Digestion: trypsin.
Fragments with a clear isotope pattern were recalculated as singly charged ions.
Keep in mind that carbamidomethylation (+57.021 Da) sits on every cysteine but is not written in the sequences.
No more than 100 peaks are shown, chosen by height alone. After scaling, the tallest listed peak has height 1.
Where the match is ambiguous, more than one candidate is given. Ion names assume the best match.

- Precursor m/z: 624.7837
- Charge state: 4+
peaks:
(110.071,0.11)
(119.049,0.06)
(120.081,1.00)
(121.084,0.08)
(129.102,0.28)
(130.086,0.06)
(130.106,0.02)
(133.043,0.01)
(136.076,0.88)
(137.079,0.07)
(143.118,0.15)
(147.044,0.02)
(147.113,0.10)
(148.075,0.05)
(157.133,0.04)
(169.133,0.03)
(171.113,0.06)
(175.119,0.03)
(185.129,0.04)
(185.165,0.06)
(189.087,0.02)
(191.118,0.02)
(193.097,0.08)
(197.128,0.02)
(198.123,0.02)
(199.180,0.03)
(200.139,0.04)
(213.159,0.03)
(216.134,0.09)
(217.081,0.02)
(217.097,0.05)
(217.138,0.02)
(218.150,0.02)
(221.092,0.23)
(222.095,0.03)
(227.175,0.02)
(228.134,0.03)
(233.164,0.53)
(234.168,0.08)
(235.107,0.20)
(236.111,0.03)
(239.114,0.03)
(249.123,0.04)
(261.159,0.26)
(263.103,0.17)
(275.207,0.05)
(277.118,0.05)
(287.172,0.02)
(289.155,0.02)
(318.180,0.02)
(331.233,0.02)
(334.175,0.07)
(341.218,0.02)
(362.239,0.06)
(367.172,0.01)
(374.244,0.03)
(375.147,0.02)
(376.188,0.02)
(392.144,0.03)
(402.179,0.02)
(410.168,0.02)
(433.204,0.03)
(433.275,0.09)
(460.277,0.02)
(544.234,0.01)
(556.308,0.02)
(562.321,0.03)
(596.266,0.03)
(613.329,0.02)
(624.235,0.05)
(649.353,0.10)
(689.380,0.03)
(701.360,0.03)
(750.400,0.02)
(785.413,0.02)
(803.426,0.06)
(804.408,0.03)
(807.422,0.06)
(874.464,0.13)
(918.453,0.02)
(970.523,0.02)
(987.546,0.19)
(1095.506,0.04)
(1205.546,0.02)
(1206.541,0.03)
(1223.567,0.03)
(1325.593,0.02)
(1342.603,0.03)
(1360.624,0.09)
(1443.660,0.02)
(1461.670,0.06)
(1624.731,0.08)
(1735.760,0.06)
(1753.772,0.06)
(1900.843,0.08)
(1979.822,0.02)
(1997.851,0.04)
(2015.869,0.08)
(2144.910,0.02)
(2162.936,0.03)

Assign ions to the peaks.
[(147.113, "y1 +K"), (275.207, "y2 +K"), (362.239, "y3 +S"), (433.275, "y4 +A"), (562.321, "y5 +E"), (649.353, "y6 +S"), (750.400, "y7 +T"), (807.422, "y8 +G"), (1095.506, "y10 +CQ"), (1223.567, "y11 +Q"), (1360.624, "y12 +H"), (1461.670, "y13 +T"), (1624.731, "y14 +Y"), (1753.772, "y15 +E"), (1900.843, "y16 +F"), (2015.869, "y17 +D"), (2162.936, "y18 +F"), (221.092, "b2 +YG"), (334.175, "b3 +L"), (596.266, "b5 +FD"), (129.102, "y1-H2O"), (130.086, "y1-NH3"), (918.453, "y9-NH3"), (1205.546, "y11-H2O"), (1206.541, "y11-NH3"), (1342.603, "y12-H2O"), (1443.660, "y13-H2O"), (1735.760, "y15-H2O"), (1997.851, "y17-H2O"), (2144.910, "y18-H2O"), (193.097, "a2"), (143.118, "internal-GL-CO"), (171.113, "internal-GL"), (189.087, "internal-TS"), (198.123, "internal-SK-H2O"), (216.134, "internal-SK"), (217.081, "internal-SE"), (233.164, "internal-LF-CO"), (235.107, "internal-FD-CO"), (239.114, "internal-TH"), (249.123, "internal-FE-CO"), (261.159, "internal-LF"), (263.103, "internal-FD"), (277.118, "internal-FE"), (287.172, "internal-ASK"), (318.180, "internal-GLF"), (367.172, "internal-THQ"), (375.147, "internal-GTSE"), (376.188, "internal-LFD"), (392.144, "internal-DFE"), (402.179, "internal-YTH"), (410.168, "internal-FDF"), (433.204, "internal-GLFD"), (110.071, "immonium H"), (120.081, "immonium F"), (133.043, "immonium C(cam)"), (136.076, "immonium Y"), (121.084, "immonium F M+1"), (130.106, "y1-H2O M+1"), (137.079, "immonium Y M+1"), (217.138, "internal-SK M+1"), (222.095, "b2 M+1"), (234.168, "internal-LF-CO M+1"), (236.111, "internal-FD-CO M+1")]

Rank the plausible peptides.
YGLFDFEYTHQCQGTSEASKK - 99%